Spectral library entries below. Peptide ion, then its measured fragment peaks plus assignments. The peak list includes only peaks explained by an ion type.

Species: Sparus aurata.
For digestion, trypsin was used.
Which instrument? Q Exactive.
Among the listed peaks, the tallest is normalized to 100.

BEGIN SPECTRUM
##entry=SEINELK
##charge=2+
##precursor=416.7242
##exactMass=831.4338
mz: 60.045 | i: 28 | annotation: a1
mz: 84.045 | i: 22 | annotation: E-H2O immonium
mz: 84.081 | i: 51 | annotation: K-NH3 immonium
mz: 86.097 | i: 100 | annotation: L/I immonium
mz: 102.055 | i: 36 | annotation: E immonium
mz: 129.102 | i: 40 | annotation: y1-H2O
mz: 130.086 | i: 16 | annotation: y1-NH3
mz: 147.112 | i: 33 | annotation: y1
mz: 189.086 | i: 70 | annotation: a2
mz: 217.081 | i: 41 | annotation: b2
mz: 260.195 | i: 17 | annotation: y2
mz: 357.175 | i: 22 | annotation: internal-EIN
mz: 389.237 | i: 14 | annotation: y3
mz: 503.280 | i: 17 | annotation: y4
mz: 616.363 | i: 31 | annotation: y5
END SPECTRUM
Posterior probability: 95%